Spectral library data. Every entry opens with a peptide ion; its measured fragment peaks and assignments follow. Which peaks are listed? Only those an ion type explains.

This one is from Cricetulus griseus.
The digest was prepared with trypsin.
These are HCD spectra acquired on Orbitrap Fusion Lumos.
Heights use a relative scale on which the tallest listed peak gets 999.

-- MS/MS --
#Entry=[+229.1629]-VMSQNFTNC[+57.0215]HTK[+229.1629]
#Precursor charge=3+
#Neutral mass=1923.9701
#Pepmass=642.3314
MZ  Abund  Annotation
120.08  459  immonium F
133.04  77  immonium C(cam)
198.09  31  internal-SQ-H2O
216.10  87  internal-SQ
230.17  838  whole tag
239.11  32  internal-HT
249.12  26  internal-FT
270.10  31  internal-C[+57.0215]H-CO
298.10  97  internal-C[+57.0215]H
298.69  159  y3-H2O++
301.24  175  a1
307.70  114  y3++
329.24  332  b1
376.28  557  y1
378.71  78  y4-H2O++
379.20  34  y4-NH3++
387.71  77  y4++
432.28  30  a2
444.73  28  y5++
459.31  92  y2-H2O
460.28  370  b2
477.32  927  y2
495.26  37  y6++
519.32  39  a3
529.30  64  b3-H2O
547.31  341  b3
596.37  120  y3-H2O
614.38  392  y3
647.38  135  a4
657.36  73  b4-H2O
675.37  622  b4
761.42  147  a5
772.39  52  b5-NH3
774.41  192  y4
789.41  999  b5
870.45  35  y5-H2O
871.43  47  y5-NH3
888.46  211  y5
908.49  154  a6
936.48  231  b6
971.49  35  y6-H2O
972.48  38  y6-NH3
989.50  166  y6
1019.52  63  b7-H2O
1037.53  118  b7
1133.56  26  b8-H2O
1136.57  31  y7
1151.57  113  b8
1283.61  53  a9
1311.60  47  b9
Confidence in the match: almost certain